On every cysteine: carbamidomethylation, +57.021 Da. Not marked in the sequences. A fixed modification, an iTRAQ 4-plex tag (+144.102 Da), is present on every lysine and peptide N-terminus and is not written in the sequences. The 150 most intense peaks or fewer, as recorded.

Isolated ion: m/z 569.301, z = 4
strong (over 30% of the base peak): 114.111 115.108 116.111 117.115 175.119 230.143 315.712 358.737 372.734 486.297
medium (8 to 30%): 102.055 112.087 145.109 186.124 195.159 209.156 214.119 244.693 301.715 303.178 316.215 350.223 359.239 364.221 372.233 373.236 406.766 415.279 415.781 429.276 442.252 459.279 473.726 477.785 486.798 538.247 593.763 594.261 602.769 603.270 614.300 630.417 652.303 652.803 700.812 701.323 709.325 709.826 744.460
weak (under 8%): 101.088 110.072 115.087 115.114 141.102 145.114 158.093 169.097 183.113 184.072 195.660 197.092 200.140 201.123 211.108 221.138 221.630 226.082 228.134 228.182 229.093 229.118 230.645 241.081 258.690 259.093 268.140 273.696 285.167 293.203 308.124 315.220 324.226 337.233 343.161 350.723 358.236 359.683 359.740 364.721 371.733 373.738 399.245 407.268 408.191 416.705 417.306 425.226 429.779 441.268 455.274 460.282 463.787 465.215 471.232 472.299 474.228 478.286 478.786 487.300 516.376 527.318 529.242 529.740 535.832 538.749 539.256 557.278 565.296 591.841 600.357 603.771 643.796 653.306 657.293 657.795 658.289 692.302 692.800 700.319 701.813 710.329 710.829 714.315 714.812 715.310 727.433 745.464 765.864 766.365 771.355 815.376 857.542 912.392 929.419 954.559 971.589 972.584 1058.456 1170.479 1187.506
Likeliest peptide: KVNNLNVEENNSGDQRR (99%)
PTMs: only the fixed ones
Molecular formula: C86[13C]6H156N32[15N]2O33
Calculated monoisotopic mass: 2273.1716 Da
Peak identities: 175.119 is y1; 459.279 is y3; 230.143 is y3^2+; 359.683 is y6^2+; 416.705 is y7^2+; 473.726 is y8^2+; 538.247 is y9^2+; 602.769 is y10^2+; 652.303 is y11^2+; 709.325 is y12^2+; 765.864 is y13^2+; 417.306 is b1; 209.156 is b1^2+; 516.376 is b2; 258.690 is b2^2+; 630.417 is b3; 315.712 is b3^2+; 744.460 is b4; 372.734 is b4^2+; 857.542 is b5; 429.276 is b5^2+; 971.589 is b6; 486.297 is b6^2+; 535.832 is b7^2+; 600.357 is b8^2+; 158.093 is y1-17; 441.268 is y3-18; 442.252 is y3-17; 221.630 is y3-17^2+; 557.278 is y4-17; 614.300 is y5-17; 815.376 is y7-17; 408.191 is y7-17^2+; 929.419 is y8-17; 465.215 is y8-17^2+; 1058.456 is y9-17; 529.242 is y9-18^2+; 1187.506 is y10-17; 593.763 is y10-18^2+; 594.261 is y10-17^2+; 643.796 is y11-17^2+; 700.319 is y12-18^2+; 700.812 is y12-17^2+; 727.433 is b4-17; 364.221 is b4-17^2+; 954.559 is b6-17; 477.785 is b6-17^2+; 527.318 is b7-17^2+; 591.841 is b8-17^2+; 186.124 is internal VN-28; 200.140 is internal NL-28; 201.123 is internal VE-28; 211.108 is internal VE-18; 214.119 is internal VN; 228.134 is internal NL; 229.093 is internal NN; 229.118 is internal VE; 241.081 is internal EE-18; 259.093 is internal EE; 285.167 is internal QR; 343.161 is internal NVE; 102.055 is immonium E; 112.087 is immonium R-17; 145.109 is cleaved tag; 114.111 is tag reporter; 115.108 is tag reporter; 115.114 is tag reporter; 116.111 is tag reporter; 117.115 is tag reporter; 230.645 is y3^2+ 13C; 316.215 is b3^2+ 13C; 364.721 is b4-17^2+ 13C; 373.236 is b4^2+ 13C; 373.738 is b4^2+ 13C2; 429.779 is b5^2+ 13C; 460.282 is y3 13C; 474.228 is y8^2+ 13C; 478.286 is b6-17^2+ 13C; 478.786 is b6-17^2+ 13C2; 486.798 is b6^2+ 13C; 487.300 is b6^2+ 13C2; 529.740 is y9-18^2+ 13C; 538.749 is y9^2+ 13C; 603.270 is y10^2+ 13C; 603.771 is y10^2+ 13C2; 652.803 is y11^2+ 13C; 653.306 is y11^2+ 13C2; 709.826 is y12^2+ 13C; 710.329 is y12^2+ 13C2; 710.829 is y12^2+ 13C3; 745.464 is b4 13C; 766.365 is y13^2+ 13C; 972.584 is b6 13C

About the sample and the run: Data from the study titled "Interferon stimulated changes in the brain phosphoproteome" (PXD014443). The sample was taken from Mus musculus. The sample: material: primary astrocytes; extract: singly phosphorylated peptides; fraction: 2. The protease used was trypsin. MS instrument: Q Exactive.